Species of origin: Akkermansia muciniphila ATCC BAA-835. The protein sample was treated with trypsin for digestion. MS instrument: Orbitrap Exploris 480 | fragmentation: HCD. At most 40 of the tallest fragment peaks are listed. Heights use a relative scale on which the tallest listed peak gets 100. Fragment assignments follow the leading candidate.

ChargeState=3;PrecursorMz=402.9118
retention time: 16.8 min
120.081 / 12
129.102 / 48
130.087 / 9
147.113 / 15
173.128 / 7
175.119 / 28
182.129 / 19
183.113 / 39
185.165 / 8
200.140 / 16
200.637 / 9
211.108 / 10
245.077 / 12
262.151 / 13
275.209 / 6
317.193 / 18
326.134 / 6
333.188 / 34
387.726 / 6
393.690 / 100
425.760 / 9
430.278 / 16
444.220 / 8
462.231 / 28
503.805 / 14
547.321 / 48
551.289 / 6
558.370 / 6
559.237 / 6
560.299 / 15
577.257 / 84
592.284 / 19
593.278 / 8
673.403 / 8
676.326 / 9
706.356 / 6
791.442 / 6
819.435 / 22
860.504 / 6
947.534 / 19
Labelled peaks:
| m/z | ion |
|---|---|
| 147.113 | y1 |
| 275.209 | y2 |
| 503.805 | y8++ |
| 547.321 | y9++ |
| 706.356 | b6 |
| 819.435 | b7 |
| 129.102 | y1-H2O |
| 130.087 | y1-NH3 |
| 183.113 | b2-H2O |
| 173.128 | a2 |
| 791.442 | a7 |
Assignment: ISYARDLLKK
Assignment confidence: 99%
PTMs: none | Chemical formula: C55H95N15O15 | Monoisotopic mass: 1205.7132 Da | Matched intensity: 29% | Bond coverage: 6 of 9 | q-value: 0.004 | Taxon: Akkermansia muciniphila | Observed mass: 1205.714 Da